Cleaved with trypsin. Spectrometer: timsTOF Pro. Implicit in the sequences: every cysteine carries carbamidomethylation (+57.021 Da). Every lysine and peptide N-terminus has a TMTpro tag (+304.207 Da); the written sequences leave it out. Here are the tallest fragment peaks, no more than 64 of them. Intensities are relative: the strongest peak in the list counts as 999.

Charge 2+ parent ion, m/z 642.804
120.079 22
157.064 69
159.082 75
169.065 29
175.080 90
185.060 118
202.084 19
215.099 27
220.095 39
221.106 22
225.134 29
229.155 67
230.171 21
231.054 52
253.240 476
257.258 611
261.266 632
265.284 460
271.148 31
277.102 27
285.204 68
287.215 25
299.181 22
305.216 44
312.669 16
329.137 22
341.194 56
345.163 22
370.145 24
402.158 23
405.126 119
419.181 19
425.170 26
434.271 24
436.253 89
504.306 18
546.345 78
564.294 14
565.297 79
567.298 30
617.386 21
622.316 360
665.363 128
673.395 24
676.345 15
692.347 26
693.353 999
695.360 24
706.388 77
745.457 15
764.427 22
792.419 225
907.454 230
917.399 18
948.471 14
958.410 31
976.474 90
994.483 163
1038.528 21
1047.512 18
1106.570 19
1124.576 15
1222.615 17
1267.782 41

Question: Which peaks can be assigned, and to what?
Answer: y2 at 220.095; b1 at 436.253; b2 at 565.297; b3 at 622.316; b4 at 693.353; b5 at 792.419; b6 at 907.454; b7 at 994.483; y2-H2O at 202.084; b7-H2O at 976.474; b8-H2O at 1047.512; a4 at 665.363; a5 at 764.427; tag ion at 305.216

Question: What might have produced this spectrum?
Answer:
1) MEGAVDSASN [0.99]